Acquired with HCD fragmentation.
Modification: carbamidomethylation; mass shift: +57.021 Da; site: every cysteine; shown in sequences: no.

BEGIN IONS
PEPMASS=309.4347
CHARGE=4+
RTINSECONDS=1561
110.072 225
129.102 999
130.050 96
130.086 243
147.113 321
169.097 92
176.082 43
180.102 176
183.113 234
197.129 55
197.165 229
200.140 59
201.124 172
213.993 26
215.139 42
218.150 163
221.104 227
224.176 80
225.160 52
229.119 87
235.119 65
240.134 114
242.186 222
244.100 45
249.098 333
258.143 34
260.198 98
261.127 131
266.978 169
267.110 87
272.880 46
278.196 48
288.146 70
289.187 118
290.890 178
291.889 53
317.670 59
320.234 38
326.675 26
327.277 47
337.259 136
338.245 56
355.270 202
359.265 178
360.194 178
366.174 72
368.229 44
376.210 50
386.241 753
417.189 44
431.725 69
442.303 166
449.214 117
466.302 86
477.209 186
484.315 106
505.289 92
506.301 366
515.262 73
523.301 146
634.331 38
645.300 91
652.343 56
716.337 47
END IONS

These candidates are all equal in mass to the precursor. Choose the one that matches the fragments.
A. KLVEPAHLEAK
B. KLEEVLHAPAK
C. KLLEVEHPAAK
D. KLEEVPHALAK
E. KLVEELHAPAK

It's C: KLLEVEHPAAK. b and y ion matches: 3 for A, 6 for B, 11 for C, 4 for D and 5 for E.

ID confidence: 0.99
Labelled peaks: 129.102 y1-H2O, 386.241 y4, 147.113 y1, 130.086 y1-NH3, 110.072 imm(H), 242.186 b2, 355.270 b3, 201.124 y2-NH3, 218.150 y2, 523.301 y5, 337.259 b3-H2O, 289.187 y3, 240.134 internal PAA, 484.315 b4, 466.302 b4-H2O, 224.176 b2-H2O, 431.725 y8-H2O 2+, 317.670 y6-H2O 2+, 200.140 y2-H2O, 338.245 b3-NH3, 652.343 y6, 225.160 b2-NH3, 376.210 y7 2+, 327.277 a3, 368.229 y4-H2O, 634.331 y6-H2O, 326.675 y6 2+